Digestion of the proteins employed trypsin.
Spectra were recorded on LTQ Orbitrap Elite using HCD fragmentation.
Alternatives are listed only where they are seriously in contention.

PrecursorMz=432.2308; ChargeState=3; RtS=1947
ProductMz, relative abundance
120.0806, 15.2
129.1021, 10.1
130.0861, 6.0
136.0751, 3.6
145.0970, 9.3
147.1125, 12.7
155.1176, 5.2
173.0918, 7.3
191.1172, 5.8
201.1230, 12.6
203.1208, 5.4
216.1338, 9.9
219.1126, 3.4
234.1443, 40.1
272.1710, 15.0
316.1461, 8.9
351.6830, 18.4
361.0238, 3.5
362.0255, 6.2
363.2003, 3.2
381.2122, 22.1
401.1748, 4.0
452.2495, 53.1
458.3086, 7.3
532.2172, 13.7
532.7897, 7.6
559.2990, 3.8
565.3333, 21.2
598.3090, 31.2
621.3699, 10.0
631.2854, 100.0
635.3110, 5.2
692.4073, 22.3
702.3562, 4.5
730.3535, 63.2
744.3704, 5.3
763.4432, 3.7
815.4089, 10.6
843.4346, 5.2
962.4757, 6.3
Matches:
1. VMREDVIAFSK - confident
Modified residues: none
Monoisotopic mass: 1293.6751 Da
Precursor mass error: -3.5 ppm
Bond coverage: 8 of 10
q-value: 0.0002
Observed mass: 1293.671 Da
Order taken from the database: R3-D5
Assignments:
ion	m/z
F immonium	120.0806
y1-H2O+	129.1021
y1-NH3+	130.0861
y1+	147.1125
int(AF-CO)	191.1172
a2+	203.1208
y2-H2O+	216.1338
int(AF)	219.1126
y2+	234.1443
b5++	316.1461
y3-H2O+	363.2003
y3+	381.2122
int(RED)	401.1748
y4+	452.2495
int(MRED)	532.2172
y9++	532.7897
y5+	565.3333
y10++	598.3090
b5+	631.2854
a6+	702.3562
b6+	730.3535
b7+	843.4346